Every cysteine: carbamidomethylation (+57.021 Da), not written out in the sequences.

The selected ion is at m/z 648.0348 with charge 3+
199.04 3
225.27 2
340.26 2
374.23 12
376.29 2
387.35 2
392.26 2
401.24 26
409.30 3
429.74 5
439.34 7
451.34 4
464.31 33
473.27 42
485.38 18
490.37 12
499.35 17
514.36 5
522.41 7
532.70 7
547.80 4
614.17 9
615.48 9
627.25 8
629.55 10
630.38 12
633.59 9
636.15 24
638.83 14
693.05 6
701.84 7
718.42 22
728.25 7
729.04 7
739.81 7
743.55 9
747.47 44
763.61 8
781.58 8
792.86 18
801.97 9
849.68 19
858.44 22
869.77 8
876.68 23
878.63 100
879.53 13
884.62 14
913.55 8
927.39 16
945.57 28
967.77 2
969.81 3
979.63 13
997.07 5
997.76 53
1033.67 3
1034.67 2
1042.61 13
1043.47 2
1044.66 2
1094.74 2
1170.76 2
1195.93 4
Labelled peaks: 374.23 = y3 | 747.47 = y6 | 945.57 = y8 | 473.27 = y8++ | 701.84 = y12++ | 801.97 = y14++ | 858.44 = y15++ | 340.26 = b3 | 392.26 = b7++ | 884.62 = b8 | 997.76 = b9 | 499.35 = b9++ | 1094.74 = b10 | 547.80 = b10++ | 1195.93 = b11 | 485.38 = y4-H2O | 464.31 = y8-H2O++ | 693.05 = y12-H2O++ | 849.68 = y15-H2O++ | 409.30 = b4-H2O | 522.41 = b5-H2O | 979.63 = b9-H2O | 490.37 = b9-H2O++
Candidate sequences:
* [Delta:H(2)C(2)]-ISLSIKDTLPTPFENIK (0.85)
Modifications: an acetaldehyde adduct on the N-terminus | Cleavages seen: 9 of 16 | Protein match: Small ribosomal subunit protein bS1 (rpsA, Q99U14) | Species: Staphylococcus aureus | Measured neutral mass: 1941.083 Da

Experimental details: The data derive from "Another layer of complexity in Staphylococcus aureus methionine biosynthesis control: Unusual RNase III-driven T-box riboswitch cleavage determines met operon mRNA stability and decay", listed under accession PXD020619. Source species: Staphylococcus aureus subsp. aureus str. Newman. The peptides come from proteins digested with trypsin. Fragment masses are of low resolution, good to about 0.5 m/z.